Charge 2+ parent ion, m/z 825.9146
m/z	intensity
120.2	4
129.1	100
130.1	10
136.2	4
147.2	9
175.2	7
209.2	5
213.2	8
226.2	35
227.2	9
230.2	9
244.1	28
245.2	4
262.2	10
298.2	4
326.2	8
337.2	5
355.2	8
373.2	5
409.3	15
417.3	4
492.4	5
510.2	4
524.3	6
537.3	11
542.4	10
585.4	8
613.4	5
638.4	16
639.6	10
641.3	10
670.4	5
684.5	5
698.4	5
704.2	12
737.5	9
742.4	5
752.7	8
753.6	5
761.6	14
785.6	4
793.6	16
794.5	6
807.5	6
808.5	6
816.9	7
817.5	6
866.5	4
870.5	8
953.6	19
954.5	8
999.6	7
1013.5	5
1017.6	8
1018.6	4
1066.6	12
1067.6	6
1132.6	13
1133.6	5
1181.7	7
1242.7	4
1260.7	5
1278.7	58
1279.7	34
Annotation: y1 +K (147.2); y2 +D (262.2); y3 +F (409.3); y4 +K (537.3); y5 +T (638.4); y6 +V (737.5); y7 +E (866.5); y8 +S (953.6); y9 +I (1066.6); y10 +D (1181.7); y11 +P (1278.7); y12++ +K (704.2); y13++ +D (761.6); b3 +[Acetyl]-SDK (373.2); b5 +PD (585.4); b6 +I (698.4); b7 +S (785.6); b9 +EV (1013.5); b11 +TK (1242.7); y1-H2O (129.1); y2-H2O (244.1); y11-H2O (1260.7); b3-H2O (355.2); a6 (670.4); imm F (120.2); y8 isotope (954.5); y9 isotope (1067.6); y11 isotope (1279.7)
Top candidate: [Acetyl]-SDKPDISEVTKFDK
Probability correct: 99%
Modified residues: acetylation on the N-terminus
Theoretical neutral mass: 1649.8148 Da
Precursor mass error: -0.1 ppm
Intensity explained: 60%
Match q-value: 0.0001
Source protein: TFIIS N-terminal domain-containing protein (A0A913XQG6)
Protein positions: 2-15
Protein's organism: Exaiptasia diaphana
Observed mass: 1649.815 Da

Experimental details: organism=Exaiptasia diaphana. Sample details: material: host tissue fraction (symbionts removed). Protein cleavage by trypsin. Fragmentation: HCD; instrument: Orbitrap Fusion Lumos. Fragments were measured at unit resolution, so match them within 0.5 m/z.